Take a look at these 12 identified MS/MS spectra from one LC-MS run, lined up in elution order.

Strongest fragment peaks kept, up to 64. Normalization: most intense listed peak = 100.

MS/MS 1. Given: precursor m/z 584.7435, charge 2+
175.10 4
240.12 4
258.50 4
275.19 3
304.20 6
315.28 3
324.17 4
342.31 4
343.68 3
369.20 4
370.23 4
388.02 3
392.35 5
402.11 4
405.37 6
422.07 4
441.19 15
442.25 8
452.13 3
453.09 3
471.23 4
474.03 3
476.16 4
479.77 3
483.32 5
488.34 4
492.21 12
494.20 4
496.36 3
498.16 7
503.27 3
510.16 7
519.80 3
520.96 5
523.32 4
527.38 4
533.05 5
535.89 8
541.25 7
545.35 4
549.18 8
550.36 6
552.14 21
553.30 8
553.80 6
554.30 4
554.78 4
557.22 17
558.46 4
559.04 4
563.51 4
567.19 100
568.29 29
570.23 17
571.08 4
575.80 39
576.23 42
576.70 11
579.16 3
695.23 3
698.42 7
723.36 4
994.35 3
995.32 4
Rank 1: (pyro)-QTEEQEHER
P(correct): 0.99
Fragment assignments: 175.10 [y1+]; 304.20 [y2+]; 441.19 [y3+]; 570.23 [y4+]; 698.42 [y5+]; 342.31 [b3+]; 471.23 [b4+]; 994.35 [b8+]; 552.14 [y4-H2O+]; 324.17 [b3-H2O+]; 453.09 [b4-H2O+]; 576.23 [parent-H2O++]; 571.08 [y4+ M+1]

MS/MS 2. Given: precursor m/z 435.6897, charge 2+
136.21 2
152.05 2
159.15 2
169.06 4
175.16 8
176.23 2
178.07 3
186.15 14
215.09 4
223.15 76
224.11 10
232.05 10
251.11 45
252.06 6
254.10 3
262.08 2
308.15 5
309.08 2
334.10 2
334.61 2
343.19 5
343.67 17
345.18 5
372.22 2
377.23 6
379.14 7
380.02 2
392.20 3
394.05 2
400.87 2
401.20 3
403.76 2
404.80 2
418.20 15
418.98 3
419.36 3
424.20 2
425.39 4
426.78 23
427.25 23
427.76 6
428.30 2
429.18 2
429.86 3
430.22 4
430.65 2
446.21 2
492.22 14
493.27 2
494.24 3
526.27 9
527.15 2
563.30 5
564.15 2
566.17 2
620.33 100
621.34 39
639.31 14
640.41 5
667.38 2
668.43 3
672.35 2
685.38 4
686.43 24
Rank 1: SYGADAMR
P(correct): 0.99
Fragment assignments: 175.16 [y1+]; 377.23 [y3+]; 492.22 [y4+]; 563.30 [y5+]; 620.33 [y6+]; 251.11 [b2+]; 308.15 [b3+]; 379.14 [b4+]; 494.24 [b5+]; 223.15 [a2+]; 426.78 [parent-H2O++]; 136.21 [immonium Y]; 380.02 [b4+ M+1]; 493.27 [y4+ M+1]; 564.15 [y5+ M+1]; 621.34 [y6+ M+1]

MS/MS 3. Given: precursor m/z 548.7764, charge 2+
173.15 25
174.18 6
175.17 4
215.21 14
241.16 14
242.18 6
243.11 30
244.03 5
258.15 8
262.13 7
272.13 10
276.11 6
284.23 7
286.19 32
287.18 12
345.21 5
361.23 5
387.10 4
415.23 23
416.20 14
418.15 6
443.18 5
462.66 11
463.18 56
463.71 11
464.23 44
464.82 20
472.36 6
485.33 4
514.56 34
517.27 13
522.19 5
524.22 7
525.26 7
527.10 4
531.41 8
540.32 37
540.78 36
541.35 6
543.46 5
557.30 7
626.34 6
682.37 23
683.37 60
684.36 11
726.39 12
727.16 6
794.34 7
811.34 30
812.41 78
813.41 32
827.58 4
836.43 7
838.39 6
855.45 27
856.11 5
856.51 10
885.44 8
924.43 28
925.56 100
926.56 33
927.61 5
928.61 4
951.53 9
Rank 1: TAIEGTYVDK
P(correct): 0.99
Fragment assignments: 262.13 [y2+]; 361.23 [y3+]; 524.22 [y4+]; 682.37 [y6+]; 811.34 [y7+]; 924.43 [y8+]; 463.18 [y8++]; 173.15 [b2+]; 286.19 [b3+]; 415.23 [b4+]; 472.36 [b5+]; 794.34 [y7-NH3+]; 258.15 [a3+]

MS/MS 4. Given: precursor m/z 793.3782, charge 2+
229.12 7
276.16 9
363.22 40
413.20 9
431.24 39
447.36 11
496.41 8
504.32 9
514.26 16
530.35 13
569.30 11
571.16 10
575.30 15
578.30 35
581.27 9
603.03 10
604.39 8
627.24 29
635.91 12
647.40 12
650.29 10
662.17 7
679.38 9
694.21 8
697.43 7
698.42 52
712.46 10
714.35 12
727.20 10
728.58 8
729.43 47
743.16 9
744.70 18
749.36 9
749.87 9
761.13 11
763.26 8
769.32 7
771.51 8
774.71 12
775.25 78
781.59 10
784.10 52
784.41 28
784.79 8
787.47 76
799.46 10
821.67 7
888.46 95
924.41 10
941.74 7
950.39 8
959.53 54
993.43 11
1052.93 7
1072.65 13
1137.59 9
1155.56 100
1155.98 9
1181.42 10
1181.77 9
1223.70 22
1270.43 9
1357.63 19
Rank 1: VESDPVATPDAVEEK
P(correct): 0.99
Fragment assignments: 276.16 [y2+]; 504.32 [y4+]; 575.30 [y5+]; 787.47 [y7+]; 888.46 [y8+]; 959.53 [y9+]; 1155.56 [y11+]; 578.30 [y11++]; 635.91 [y12++]; 1357.63 [y13+]; 679.38 [y13++]; 229.12 [b2+]; 431.24 [b4+]; 627.24 [b6+]; 698.42 [b7+]; 799.46 [b8+]; 769.32 [y7-H2O+]; 1137.59 [y11-H2O+]; 413.20 [b4-H2O+]; 993.43 [b10-H2O+]; 771.51 [a8+]; 784.10 [parent-H2O++]

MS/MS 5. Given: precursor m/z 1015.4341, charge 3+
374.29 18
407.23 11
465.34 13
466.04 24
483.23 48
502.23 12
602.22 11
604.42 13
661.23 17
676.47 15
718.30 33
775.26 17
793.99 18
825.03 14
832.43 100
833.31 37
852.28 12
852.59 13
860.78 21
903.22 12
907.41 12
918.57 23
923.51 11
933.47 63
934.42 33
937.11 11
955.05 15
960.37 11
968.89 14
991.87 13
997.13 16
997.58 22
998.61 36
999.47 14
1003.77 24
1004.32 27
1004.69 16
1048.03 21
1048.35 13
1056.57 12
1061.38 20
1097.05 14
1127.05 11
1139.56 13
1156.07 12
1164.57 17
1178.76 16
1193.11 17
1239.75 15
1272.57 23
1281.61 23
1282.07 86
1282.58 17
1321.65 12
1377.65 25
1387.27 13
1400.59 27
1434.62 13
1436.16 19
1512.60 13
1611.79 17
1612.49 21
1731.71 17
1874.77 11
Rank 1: NGTPLPNTGATDGGAGETGGADEATGGGGDDQAR
P(correct): 0.90
Fragment assignments: 374.29 [y3+]; 604.42 [y5+]; 661.23 [y6+]; 718.30 [y7+]; 775.26 [y8+]; 832.43 [y9+]; 933.47 [y10+]; 860.78 [y19++]; 1061.38 [y24++]; 1097.05 [y25++]; 1281.61 [y29++]; 483.23 [b5+]; 923.51 [b10+]; 1139.56 [b12+]; 1611.79 [b18+]; 1056.57 [b24++]; 1272.57 [y29-H2O++]; 1377.65 [y31-H2O++]; 465.34 [b5-H2O+]; 676.47 [b7-H2O+]; 852.59 [b9+ or y19-NH3++]; 833.31 [y9+ M+1]; 934.42 [y10+ M+1]

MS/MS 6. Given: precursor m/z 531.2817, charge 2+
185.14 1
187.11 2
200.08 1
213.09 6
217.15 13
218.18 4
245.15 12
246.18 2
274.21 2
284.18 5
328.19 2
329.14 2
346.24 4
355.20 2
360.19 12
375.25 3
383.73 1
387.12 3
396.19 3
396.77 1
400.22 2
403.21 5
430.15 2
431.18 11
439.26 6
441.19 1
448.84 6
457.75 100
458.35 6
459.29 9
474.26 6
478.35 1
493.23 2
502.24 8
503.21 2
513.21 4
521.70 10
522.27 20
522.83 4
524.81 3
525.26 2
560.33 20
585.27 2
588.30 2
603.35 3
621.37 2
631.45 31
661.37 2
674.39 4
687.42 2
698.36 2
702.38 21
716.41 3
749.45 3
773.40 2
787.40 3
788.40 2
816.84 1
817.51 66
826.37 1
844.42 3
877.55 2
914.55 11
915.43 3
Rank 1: FPDAATLQAK
P(correct): 0.99
Fragment assignments: 218.18 [y2+]; 346.24 [y3+]; 459.29 [y4+]; 560.33 [y5+]; 631.45 [y6+]; 702.38 [y7+]; 817.51 [y8+]; 914.55 [y9+]; 457.75 [y9++]; 245.15 [b2+]; 360.19 [b3+]; 431.18 [b4+]; 502.24 [b5+]; 603.35 [b6+]; 716.41 [b7+]; 844.42 [b8+]; 915.43 [b9+]; 329.14 [y3-NH3+]; 585.27 [b6-H2O+]; 698.36 [b7-H2O+]; 217.15 [a2+]; 403.21 [a4+]; 474.26 [a5+]; 522.27 [parent-H2O++]; 503.21 [b5+ M+1]

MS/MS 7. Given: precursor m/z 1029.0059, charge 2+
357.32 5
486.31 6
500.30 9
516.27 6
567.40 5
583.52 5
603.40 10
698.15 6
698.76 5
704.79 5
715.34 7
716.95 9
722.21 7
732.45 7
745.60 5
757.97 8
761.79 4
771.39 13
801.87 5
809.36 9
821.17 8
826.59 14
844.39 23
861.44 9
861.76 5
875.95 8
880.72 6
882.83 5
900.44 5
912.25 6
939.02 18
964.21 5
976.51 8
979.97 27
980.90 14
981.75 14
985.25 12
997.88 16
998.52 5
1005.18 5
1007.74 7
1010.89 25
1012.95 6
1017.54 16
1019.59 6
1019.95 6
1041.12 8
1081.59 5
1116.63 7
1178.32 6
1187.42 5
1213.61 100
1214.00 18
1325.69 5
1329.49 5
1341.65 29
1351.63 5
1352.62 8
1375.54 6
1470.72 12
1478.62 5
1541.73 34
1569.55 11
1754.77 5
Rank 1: TDSLVAEQPVGVEETAQGAR
P(correct): 0.99
Fragment assignments: 603.40 [y6+]; 732.45 [y7+]; 861.44 [y8+]; 1017.54 [y10+]; 1116.63 [y11+]; 1213.61 [y12+]; 1341.65 [y13+]; 1470.72 [y14+]; 1541.73 [y15+]; 771.39 [y15++]; 821.17 [y16++]; 516.27 [b5+]; 844.39 [b8+]; 1325.69 [b13+]; 1754.77 [b17+]; 715.34 [y7-NH3+]; 500.30 [y10-H2O++]

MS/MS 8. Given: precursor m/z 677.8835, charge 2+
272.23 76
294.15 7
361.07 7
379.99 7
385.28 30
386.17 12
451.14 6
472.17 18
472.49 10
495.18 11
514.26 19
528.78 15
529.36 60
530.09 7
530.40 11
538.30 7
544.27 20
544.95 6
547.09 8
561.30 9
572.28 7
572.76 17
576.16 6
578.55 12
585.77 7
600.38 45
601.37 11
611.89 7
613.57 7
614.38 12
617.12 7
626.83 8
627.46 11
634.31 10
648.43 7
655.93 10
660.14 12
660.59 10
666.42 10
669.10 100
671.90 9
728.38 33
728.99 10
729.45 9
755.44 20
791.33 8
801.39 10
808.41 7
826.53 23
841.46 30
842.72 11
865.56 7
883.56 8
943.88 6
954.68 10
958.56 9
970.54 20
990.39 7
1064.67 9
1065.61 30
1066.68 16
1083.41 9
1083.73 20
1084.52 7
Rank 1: LASELLQAGSLPR
P(correct): 0.99
Fragment assignments: 385.28 [y3+]; 472.17 [y4+]; 529.36 [y5+]; 600.38 [y6+]; 728.38 [y7+]; 841.46 [y8+]; 954.68 [y9+]; 585.77 [y11++]; 514.26 [b5+]; 627.46 [b6+]; 755.44 [b7+]; 826.53 [b8+]; 883.56 [b9+]; 970.54 [b10+]; 808.41 [b8-H2O+]; 865.56 [b9-H2O+]; 1065.61 [b11-H2O+]; 272.23 [y2+ or b3+]; 1083.73 [y10+ or b11+]; 669.10 [parent-H2O++]; 601.37 [y6+ M+1]; 1066.68 [b11-H2O+ M+1]

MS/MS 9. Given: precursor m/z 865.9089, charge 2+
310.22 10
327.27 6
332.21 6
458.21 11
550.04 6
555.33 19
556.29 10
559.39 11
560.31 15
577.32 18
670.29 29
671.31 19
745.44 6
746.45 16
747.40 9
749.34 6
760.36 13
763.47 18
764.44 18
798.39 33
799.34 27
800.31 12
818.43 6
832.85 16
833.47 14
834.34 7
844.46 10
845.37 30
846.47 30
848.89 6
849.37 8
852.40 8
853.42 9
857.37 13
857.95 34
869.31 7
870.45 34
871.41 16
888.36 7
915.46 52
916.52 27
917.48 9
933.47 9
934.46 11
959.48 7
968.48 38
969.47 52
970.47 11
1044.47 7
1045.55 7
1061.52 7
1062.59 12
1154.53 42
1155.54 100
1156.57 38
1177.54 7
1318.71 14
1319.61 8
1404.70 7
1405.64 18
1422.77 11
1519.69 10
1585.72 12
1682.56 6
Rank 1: VLNSYWVAQDNMYK
P(correct): 0.99
Fragment assignments: 555.33 [y4+]; 670.29 [y5+]; 798.39 [y6+]; 869.31 [y7+]; 968.48 [y8+]; 1154.53 [y9+]; 327.27 [b3+]; 577.32 [b5+]; 763.47 [b6+]; 933.47 [b8+]; 1061.52 [b9+]; 852.40 [y7-NH3+]; 559.39 [b5-H2O+]; 560.31 [b5-NH3+]; 745.44 [b6-H2O+]; 746.45 [b6-NH3+]; 844.46 [b7-H2O+]; 915.46 [b8-H2O+]; 1044.47 [b9-NH3+]; 310.22 [y2+ or b3-NH3+]; 747.40 [b6-NH3+ M+1]

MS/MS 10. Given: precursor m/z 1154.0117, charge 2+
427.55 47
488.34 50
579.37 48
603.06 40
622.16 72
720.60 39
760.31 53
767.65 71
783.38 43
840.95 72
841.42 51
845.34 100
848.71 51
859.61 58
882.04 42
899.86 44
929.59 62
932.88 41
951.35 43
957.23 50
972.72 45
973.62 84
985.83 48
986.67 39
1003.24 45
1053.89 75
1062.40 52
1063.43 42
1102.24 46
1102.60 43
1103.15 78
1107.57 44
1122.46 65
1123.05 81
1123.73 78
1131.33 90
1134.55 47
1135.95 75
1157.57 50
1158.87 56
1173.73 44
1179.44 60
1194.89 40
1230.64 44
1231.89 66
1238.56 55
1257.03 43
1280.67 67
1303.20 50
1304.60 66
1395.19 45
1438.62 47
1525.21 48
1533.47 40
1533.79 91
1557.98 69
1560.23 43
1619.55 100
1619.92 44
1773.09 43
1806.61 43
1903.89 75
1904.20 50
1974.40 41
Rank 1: TAEESAVEGEMAEQAQEIAEGK
P(correct): 0.99
Fragment assignments: 845.34 [y8+]; 973.62 [y9+]; 1102.60 [y10+]; 1173.73 [y11+]; 1304.60 [y12+]; 1619.55 [y15+]; 1134.55 [b11+]; 1533.79 [b15+]; 1903.89 [b18+]

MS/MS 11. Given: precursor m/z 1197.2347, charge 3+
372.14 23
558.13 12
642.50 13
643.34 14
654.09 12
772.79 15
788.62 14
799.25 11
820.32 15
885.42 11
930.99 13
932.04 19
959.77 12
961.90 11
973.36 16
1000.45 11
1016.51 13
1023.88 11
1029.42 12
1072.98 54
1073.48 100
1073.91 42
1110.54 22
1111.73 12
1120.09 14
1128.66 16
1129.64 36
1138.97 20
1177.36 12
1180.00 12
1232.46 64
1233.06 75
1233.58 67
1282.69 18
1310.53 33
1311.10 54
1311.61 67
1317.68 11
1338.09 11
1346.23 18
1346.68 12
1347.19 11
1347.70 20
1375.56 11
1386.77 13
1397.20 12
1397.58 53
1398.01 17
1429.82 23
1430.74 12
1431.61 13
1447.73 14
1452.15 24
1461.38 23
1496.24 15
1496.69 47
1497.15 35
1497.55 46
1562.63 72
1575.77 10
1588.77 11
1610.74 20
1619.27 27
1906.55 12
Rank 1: IGANLMAQTAGVSTMPWNGDGMTATLDKDGNVPQK
P(correct): 0.90
Fragment assignments: 372.14 [y3+]; 642.50 [y6+]; 885.42 [y8+]; 1000.45 [y9+]; 1386.77 [y13+]; 930.99 [y18++]; 1023.88 [y19++]; 1072.98 [y20++]; 1232.46 [y23++]; 1310.53 [y25++]; 799.25 [b8+]; 1110.54 [b12-NH3+]; 1429.82 [b15-NH3+]; 643.34 [y12++ or a7+]; 1111.73 [b12-NH3+ M+1]; 1430.74 [b15-NH3+ M+1]

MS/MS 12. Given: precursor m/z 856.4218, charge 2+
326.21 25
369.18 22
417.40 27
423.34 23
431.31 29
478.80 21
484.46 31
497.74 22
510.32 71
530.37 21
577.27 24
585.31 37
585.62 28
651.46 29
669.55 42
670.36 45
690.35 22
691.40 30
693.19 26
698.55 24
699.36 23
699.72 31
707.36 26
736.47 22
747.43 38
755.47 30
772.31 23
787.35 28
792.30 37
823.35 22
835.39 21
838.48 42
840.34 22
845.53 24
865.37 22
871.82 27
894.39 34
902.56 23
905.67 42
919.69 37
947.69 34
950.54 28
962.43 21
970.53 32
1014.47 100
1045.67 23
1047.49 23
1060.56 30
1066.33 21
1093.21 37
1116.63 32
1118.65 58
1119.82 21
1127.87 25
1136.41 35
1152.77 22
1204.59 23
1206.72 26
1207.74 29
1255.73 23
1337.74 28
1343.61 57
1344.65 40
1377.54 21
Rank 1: (ac)-SFVSMGDVDLLHPPR
P(correct): 0.90
Fragment assignments: 369.18 [y3+]; 1118.65 [y10+]; 792.30 [y14++]; 651.46 [b6+]; 865.37 [b8+]; 1206.72 [b11+]; 1343.61 [b12+]; 962.43 [b9-H2O+]; 1119.82 [y10+ M+1]; 1344.65 [b12+ M+1]

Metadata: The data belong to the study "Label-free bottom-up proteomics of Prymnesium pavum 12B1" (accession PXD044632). Source organism: Prymnesium parvum. Lyophilized cells lysed in urea/SDS buffer, sonicated, reduced (DTT), alkylated (IAA), trypsin digested; nanoLC C18 (150 mm) 183-min gradient, Orbitrap Fusion positive mode, data-dependent HCD with ion-trap MS2. Experimental condition: strain: 12B1; material: lyophilized cell pellet; extract: tryptic peptides (urea/SDS lysate). The digesting enzyme was trypsin. Acquired on Orbitrap Fusion with CID. Fragment tolerance: 0.5 m/z.